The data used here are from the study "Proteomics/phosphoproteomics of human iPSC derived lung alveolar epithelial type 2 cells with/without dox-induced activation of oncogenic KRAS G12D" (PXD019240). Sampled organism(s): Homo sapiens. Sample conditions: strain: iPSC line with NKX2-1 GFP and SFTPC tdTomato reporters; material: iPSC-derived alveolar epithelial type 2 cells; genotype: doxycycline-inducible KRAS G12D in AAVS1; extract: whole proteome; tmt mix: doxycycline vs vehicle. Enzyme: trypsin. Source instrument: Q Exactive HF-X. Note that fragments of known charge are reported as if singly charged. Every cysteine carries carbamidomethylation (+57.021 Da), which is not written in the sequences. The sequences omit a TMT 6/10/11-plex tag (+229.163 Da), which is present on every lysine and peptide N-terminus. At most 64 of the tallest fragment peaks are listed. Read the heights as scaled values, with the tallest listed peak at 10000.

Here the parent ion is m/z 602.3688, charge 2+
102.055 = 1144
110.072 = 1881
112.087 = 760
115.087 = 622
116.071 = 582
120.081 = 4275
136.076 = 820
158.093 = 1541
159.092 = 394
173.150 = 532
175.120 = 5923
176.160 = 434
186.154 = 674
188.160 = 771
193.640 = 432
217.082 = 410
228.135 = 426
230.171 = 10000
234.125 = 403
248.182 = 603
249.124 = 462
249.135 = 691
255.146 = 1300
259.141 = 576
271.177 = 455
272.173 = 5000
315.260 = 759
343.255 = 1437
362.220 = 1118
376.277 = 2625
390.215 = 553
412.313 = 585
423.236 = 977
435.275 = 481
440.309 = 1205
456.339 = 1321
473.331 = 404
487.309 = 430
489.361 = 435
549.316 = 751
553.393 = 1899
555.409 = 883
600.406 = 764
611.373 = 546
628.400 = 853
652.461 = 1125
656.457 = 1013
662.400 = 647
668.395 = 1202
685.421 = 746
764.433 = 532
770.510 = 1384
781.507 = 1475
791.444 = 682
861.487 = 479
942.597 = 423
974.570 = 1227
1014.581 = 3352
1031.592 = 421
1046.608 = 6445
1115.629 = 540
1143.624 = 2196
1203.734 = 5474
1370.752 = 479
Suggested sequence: LLVTFEPR
Confidence: confident, 98%
Not ruled out: -
Modified residues: only the fixed ones
Error: +0.4 ppm
Intensity explained: 46%
Bond coverage: 6 of 7
Protein match: DNA-binding protein SMUBP-2 (IGHMBP2, P38935)
Location: 63-70
Protein's organism: Homo sapiens
Assigned peaks:
102.055 = 1144 (immonium E)
110.072 = 1881 (?)
112.087 = 760 (immonium R-NH3)
115.087 = 622 (?)
116.071 = 582 (?)
120.081 = 4275 (immonium F)
136.076 = 820 (?)
158.093 = 1541 (y1-NH3)
159.092 = 394 (?)
173.150 = 532 (?)
175.120 = 5923 (y1)
176.160 = 434 (?)
186.154 = 674 (?)
188.160 = 771 (?)
193.640 = 432 (?)
217.082 = 410 (?)
228.135 = 426 (?)
230.171 = 10000 (whole tag)
234.125 = 403 (?)
248.182 = 603 (?)
249.124 = 462 (?)
249.135 = 691 (?)
255.146 = 1300 (y2-NH3)
259.141 = 576 (?)
271.177 = 455 (?)
272.173 = 5000 (y2)
315.260 = 759 (a1)
343.255 = 1437 (b1)
362.220 = 1118 (?)
376.277 = 2625 (?)
390.215 = 553 (?)
412.313 = 585 (?)
423.236 = 977 (?)
435.275 = 481 (?)
440.309 = 1205 (?)
456.339 = 1321 (b2)
473.331 = 404 (?)
487.309 = 430 (?)
489.361 = 435 (?)
549.316 = 751 (?)
553.393 = 1899 (?)
555.409 = 883 (b3)
600.406 = 764 (?)
611.373 = 546 (?)
628.400 = 853 (?)
652.461 = 1125 (?)
656.457 = 1013 (b4)
662.400 = 647 (?)
668.395 = 1202 (?)
685.421 = 746 (?)
764.433 = 532 (?)
770.510 = 1384 (?)
781.507 = 1475 (?)
791.444 = 682 (?)
861.487 = 479 (y7)
942.597 = 423 (?)
974.570 = 1227 (?)
1014.581 = 3352 (?)
1031.592 = 421 (?)
1046.608 = 6445 (?)
1115.629 = 540 (?)
1143.624 = 2196 (?)
1203.734 = 5474 (prec)
1370.752 = 479 (?)